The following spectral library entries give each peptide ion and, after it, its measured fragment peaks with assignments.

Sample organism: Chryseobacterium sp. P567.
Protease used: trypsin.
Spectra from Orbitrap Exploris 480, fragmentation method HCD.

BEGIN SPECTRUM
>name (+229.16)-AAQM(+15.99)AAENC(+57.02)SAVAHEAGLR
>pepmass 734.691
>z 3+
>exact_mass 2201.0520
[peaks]
(110.071,22) immonium H|(132.077,8)|(133.043,16) immonium C(cam)|(175.119,21) y1+|(201.087,10) int. AE|(202.078,10)|
(209.103,8) int. AH|(226.082,7) int. EN-H2O|(230.170,7) cleaved tag|(244.093,6) int. EN|(250.655,15)|(267.109,6) int. HE|
(275.081,8) int. NC(+57.02)|(292.174,10)|(301.207,7) b1+|(315.130,5) int. AEN|(319.107,5) int. C(+57.02)SA|(324.173,100)|
(327.692,10)|(338.146,7) int. AHE|(341.685,24) y6++|(345.225,10) y3+|(359.691,48)|(363.211,8)|
(372.244,12) b2+|(377.204,12) y7++|(389.271,5)|(395.210,22)|(416.262,31) y4+|(426.738,7) y8++|
(427.732,6)|(459.732,8)|(462.257,6) y9++|(472.307,8) a3+|(500.303,57) b3+|(508.251,5)|
(545.304,33) y5+|(564.769,9)|(583.340,16) b4-CH4SO+|(585.784,5) y11++|(596.768,13)|(647.338,34) b4+|
(654.377,26) b5-CH4SO+|(682.363,52) y6+|(690.382,5) a5+|(693.416,7)|(694.419,7)|(703.378,6)|
(708.017,6)|(713.359,6) prec-CH4SO+++|(718.375,39) b5+|(725.414,25) b6-CH4SO+|(753.399,85) y7+|(789.412,35) b6+|
(852.467,46) y8+|(854.456,19) b7-CH4SO+|(918.454,23) b7+|(923.504,39) y9+|(968.499,10) b8-CH4SO+|(1010.536,43) y10+|
(1032.497,11) b8+|(1170.567,20) y11+|(1284.611,20) y12+|(1413.653,10) y13+
END SPECTRUM
Certainty: confident

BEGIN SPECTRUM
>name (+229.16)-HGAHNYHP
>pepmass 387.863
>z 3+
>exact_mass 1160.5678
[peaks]
(110.071,42) immonium H|(113.509,2)|(115.496,2)|(116.071,24) y1+|(122.230,2)|(132.182,1)|
(156.045,3)|(170.120,2)|(184.118,2) b1++|(202.078,100)|(230.170,2) cleaved tag|(294.687,3)|
(302.679,7)|(316.676,6) b4++|(320.718,2)|(359.702,7)|(367.229,4) b1+|(373.698,15) b5++|
(424.250,5) b2+|(455.230,3) b6++|(467.297,3) a3+|(495.287,8) b3+|(733.696,2)|(746.387,2) b5+|
(1164.847,3)
END SPECTRUM
Certainty: confident

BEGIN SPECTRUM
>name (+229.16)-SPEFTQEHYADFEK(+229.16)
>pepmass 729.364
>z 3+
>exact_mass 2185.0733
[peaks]
(110.071,100) immonium H|(116.503,3)|(120.081,9) immonium F|(136.076,6) immonium Y|(156.077,3)|(175.156,3)|
(202.078,14)|(221.103,6)|(227.103,3) int. PE|(230.114,3) int. TQ|(230.170,29) cleaved tag|(239.114,3) int. EH-CO|
(249.098,3) int. EH-H2O|(258.108,4) int. QE|(267.109,6) int. EH|(273.135,7) int. HY-CO|(289.207,4) a1+|(301.130,6) int. HY|
(317.202,15) b1+|(333.188,4)|(376.276,22) y1+|(387.205,11)|(396.211,6)|(451.235,3)|
(487.195,3) int. HYAD|(505.319,15) y2+|(515.302,3) a3+|(543.297,18) b3+|(569.790,5) y7++|(570.784,3)|
(579.293,13)|(584.285,3) b8-H2O++|(584.782,4) b8-NH3++|(593.291,32) b8++|(652.386,31) y3+|(660.826,7)|
(662.370,5) a4+|(674.822,7) b9++|(675.324,7) b9++ 13C|(690.366,22) b4+|(694.679,3)|(710.341,3) b10++|
(710.843,4) b10++ 13C|(715.359,3)|(723.695,3) prec-NH3+++|(763.420,3) a5+|(767.414,25) y4+|(767.853,9) b11++|
(768.338,5)|(768.432,6)|(773.406,6) b5-H2O+|(791.413,18) b5+|(838.450,50) y5+|(891.477,4) a6+|
(919.472,20) b6+|(928.500,2)|(935.450,3) y13++|(935.949,4) y13++ 13C|(1001.514,38) y6+|(1015.483,5)|
(1020.519,11) a7+|(1030.502,3) b7-H2O+|(1048.514,52) b7+|(1138.574,6) y7+
END SPECTRUM
Certainty: confident

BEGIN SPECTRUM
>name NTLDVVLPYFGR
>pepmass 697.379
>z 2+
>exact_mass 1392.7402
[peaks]
(110.071,8)|(120.081,46) immonium F|(136.076,15) immonium Y|(143.081,17)|(159.092,6)|(171.076,20)|
(175.119,20) y1+|(187.144,9) int. TL-CO|(188.103,45) a2+|(198.087,27) b2-H2O+|(202.078,27)|(213.087,12)|
(215.103,7) int. DV|(215.139,7) int. TL|(216.098,56) b2+|(229.118,6) int. LD|(230.170,32)|(232.141,6) y2+|
(233.128,9) int. PY-CO|(261.123,16) int. PY|(284.160,6)|(311.172,13) b3-H2O+|(312.155,8) b3-NH3+|(314.170,6) int. DVV|
(328.186,8) int. LDV|(329.182,11) b3+|(329.238,6)|(330.166,12) int. TLD|(343.254,7)|(362.182,12) y3-NH3+|
(376.276,19)|(379.209,6) y3+|(408.192,8) int. PYF|(426.198,13) b4-H2O+|(427.182,13) b4-NH3+|(433.297,21)|
(444.209,26) b4+|(459.768,7)|(505.318,11)|(532.365,12)|(542.271,6) y4+|(543.276,8) b5+|
(579.292,8)|(580.832,6) y10-H2O++|(606.367,16)|(607.369,17)|(622.298,23) y5-NH3+|(639.325,100) y5+|
(645.353,20)|(693.379,11)|(694.380,12)|(694.913,7)|(701.895,8)|(735.383,9) y6-NH3+|
(752.408,66) y6+|(758.367,12)|(788.452,7)|(851.476,87) y7+|(906.457,8)|(907.465,10)|
(950.545,52) y8+|(1065.572,83) y9+|(1111.549,9)|(1178.655,34) y10+
END SPECTRUM
Certainty: confident